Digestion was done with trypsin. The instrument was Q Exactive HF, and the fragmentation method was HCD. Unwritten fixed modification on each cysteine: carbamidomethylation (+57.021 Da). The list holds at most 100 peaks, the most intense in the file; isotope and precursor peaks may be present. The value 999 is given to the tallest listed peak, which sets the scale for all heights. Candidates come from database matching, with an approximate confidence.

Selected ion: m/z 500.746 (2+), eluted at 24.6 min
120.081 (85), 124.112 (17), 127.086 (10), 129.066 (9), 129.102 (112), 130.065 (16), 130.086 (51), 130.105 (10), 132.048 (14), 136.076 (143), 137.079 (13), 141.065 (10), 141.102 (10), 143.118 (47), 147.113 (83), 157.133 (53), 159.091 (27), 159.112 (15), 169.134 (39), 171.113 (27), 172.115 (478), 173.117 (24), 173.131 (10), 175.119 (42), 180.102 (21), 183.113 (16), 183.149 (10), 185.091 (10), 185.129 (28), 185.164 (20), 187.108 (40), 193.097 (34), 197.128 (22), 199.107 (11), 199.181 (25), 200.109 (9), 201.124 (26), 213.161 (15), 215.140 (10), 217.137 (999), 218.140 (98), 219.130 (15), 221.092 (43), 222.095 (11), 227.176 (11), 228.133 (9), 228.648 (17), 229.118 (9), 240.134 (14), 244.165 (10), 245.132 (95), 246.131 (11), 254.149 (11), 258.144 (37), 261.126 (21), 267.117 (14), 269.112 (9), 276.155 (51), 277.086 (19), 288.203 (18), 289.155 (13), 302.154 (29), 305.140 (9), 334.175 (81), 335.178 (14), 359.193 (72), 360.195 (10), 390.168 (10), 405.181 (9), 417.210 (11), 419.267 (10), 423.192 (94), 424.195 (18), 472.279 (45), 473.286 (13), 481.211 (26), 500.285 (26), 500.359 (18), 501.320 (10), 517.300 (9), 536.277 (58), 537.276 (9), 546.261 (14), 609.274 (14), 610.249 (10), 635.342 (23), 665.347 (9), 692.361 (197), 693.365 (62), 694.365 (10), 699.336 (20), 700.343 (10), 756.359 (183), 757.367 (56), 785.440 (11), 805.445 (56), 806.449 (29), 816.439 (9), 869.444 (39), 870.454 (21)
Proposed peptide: MLGYLM(ox)EK
ID confidence: high, 99%
Could also be: n/a
Mods: oxidation on M6 | Molecular formula: C44H73N9O13S2 | Intensity explained: 68% | Bond coverage: 7 of 7 | Residues whose order the peaks leave open: none
Annotation:
m/z 147.113: y_1
m/z 276.155: y_2
m/z 423.192: y_3
m/z 536.277: y_4
m/z 699.336: y_5
m/z 756.359: y_6
m/z 869.444: y_7
m/z 245.132: b_2
m/z 302.154: b_3
m/z 129.102: y_1-H2O
m/z 130.086: y_1-NH3
m/z 258.144: y_2-H2O
m/z 359.193: y_3-CH4SO
m/z 405.181: y_3-H2O
m/z 472.279: y_4-CH4SO
m/z 635.342: y_5-CH4SO
m/z 692.361: y_6-CH4SO
m/z 805.445: y_7-CH4SO
m/z 217.137: a_2
m/z 143.118: int LG-CO
m/z 171.113: int LG
m/z 193.097: int GY-CO
m/z 221.092: int GY
m/z 261.126: int LM(ox)
m/z 277.086: int M(ox)E
m/z 334.175: int LGY
m/z 390.168: int LM(ox)E
m/z 481.211: int GYLM(ox)
m/z 136.076: imm(Y)
m/z 130.105: y_1-H2O 13C
m/z 137.079: imm(Y) 13C
m/z 218.140: a_2 13C
m/z 222.095: int GY 13C
m/z 335.178: int LGY 13C
m/z 360.195: y_3-CH4SO 13C
m/z 424.195: y_3 13C
m/z 473.286: y_4-CH4SO 13C
m/z 537.276: y_4 13C
m/z 693.365: y_6-CH4SO 13C
m/z 694.365: y_6-CH4SO 13C2
m/z 700.343: y_5 13C
m/z 757.367: y_6 13C
m/z 806.449: y_7-CH4SO 13C
m/z 870.454: y_7 13C